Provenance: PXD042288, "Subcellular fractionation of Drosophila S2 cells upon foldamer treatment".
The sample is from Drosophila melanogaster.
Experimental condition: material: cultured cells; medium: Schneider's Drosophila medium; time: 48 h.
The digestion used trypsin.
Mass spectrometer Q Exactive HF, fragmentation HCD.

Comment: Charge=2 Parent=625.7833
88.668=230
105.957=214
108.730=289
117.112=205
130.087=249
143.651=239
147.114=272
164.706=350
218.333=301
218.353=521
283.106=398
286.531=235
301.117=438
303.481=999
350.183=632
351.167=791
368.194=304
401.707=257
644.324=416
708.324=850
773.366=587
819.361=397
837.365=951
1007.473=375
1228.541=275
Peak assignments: 147.114 y1+ +K, 708.324 y6+, 837.365 y7+ +E, 1007.473 y9+ +GI, 301.117 b3+ +ENG, 130.087 y1-NH3+, 644.324 y6-CH4SO+, 773.366 y7-CH4SO+, 819.361 y7-H2O+, 283.106 b3-H2O+
Top hit: ENGIEGEDM(ox)LK
Probability correct: 0.99
Mods: oxidation on M9
Molecular formula: C50H83N13O22S
Calculated monoisotopic mass: 1249.5496 Da
Error: +1.9 ppm
Backbone bonds with an ion: 5 of 10
Protein: Kinesin-like protein Klp61F (Klp61F, P46863)
Protein positions: 243-253
Precursor neutral mass: 1249.552 Da
Order not shown by the fragments: E1-N2, G6-L10